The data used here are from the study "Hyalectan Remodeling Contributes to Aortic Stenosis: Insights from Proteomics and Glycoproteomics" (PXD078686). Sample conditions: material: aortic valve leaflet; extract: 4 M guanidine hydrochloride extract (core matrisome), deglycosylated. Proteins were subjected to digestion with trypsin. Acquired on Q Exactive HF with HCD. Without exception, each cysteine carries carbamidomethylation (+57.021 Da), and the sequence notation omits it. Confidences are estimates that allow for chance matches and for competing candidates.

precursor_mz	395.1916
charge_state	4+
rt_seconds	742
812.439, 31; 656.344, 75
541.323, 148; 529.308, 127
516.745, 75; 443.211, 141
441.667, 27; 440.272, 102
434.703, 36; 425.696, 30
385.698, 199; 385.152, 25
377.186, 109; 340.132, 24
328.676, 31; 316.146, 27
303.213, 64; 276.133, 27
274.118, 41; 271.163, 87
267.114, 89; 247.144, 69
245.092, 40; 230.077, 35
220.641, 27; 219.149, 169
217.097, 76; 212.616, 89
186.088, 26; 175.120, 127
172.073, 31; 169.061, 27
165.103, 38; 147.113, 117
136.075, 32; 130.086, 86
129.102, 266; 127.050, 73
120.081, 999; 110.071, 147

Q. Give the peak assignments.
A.
- y1, 147.113
- y2, 303.213
- y3, 440.272
- y3²⁺, 220.641
- y4, 541.323
- y4²⁺, 271.163
- y5, 656.344
- y5²⁺, 328.676
- y6²⁺, 385.698
- y7²⁺, 443.211
- y8²⁺, 516.745
- b2, 247.144
- y1-H2O, 129.102
- y1-NH3, 130.086
- y6-NH3²⁺, 377.186
- y7-NH3²⁺, 434.703
- a2, 219.149
- int. GN, 172.073
- int. QG, 186.088
- int. DN, 230.077
- int. FQ, 276.133
- Imm-H, 110.071
- Imm-F, 120.081

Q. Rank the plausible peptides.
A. VFQGNFDNDTHRK [0.99]